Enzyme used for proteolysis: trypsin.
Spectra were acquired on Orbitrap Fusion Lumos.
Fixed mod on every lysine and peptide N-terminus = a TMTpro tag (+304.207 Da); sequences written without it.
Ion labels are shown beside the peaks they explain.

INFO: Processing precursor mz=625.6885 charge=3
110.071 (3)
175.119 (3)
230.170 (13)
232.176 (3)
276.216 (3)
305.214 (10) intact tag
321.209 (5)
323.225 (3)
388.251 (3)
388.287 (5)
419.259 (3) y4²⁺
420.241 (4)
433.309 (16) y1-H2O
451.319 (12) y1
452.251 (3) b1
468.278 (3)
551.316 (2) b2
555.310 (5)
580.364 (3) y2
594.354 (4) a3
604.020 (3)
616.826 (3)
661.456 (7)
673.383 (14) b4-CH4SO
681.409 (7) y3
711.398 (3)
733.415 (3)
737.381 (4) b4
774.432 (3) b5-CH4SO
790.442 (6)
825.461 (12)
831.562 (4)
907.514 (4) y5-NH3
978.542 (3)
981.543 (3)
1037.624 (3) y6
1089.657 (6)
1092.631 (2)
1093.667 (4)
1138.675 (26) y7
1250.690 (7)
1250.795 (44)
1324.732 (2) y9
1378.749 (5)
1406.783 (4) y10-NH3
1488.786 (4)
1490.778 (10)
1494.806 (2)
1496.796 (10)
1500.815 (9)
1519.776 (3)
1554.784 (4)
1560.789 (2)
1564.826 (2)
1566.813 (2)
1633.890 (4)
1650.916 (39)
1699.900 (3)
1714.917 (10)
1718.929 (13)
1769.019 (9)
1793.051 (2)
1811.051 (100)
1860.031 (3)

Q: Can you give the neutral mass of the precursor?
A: Result 1874.044 Da; calc: (m/z − 1.00728) × 3.

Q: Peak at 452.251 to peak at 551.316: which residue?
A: The gap comes to 99.065. The residue that fits is valine (V), residue mass 99.068.

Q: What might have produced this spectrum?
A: M[Oxidation]VADTISRTEK (secure, 99%)

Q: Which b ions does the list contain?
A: b1, b2 and b4.

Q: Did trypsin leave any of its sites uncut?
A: 1 in total, after R8.

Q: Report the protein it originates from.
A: Villin-1 (Vil1, Q62468), residues 572 to 582.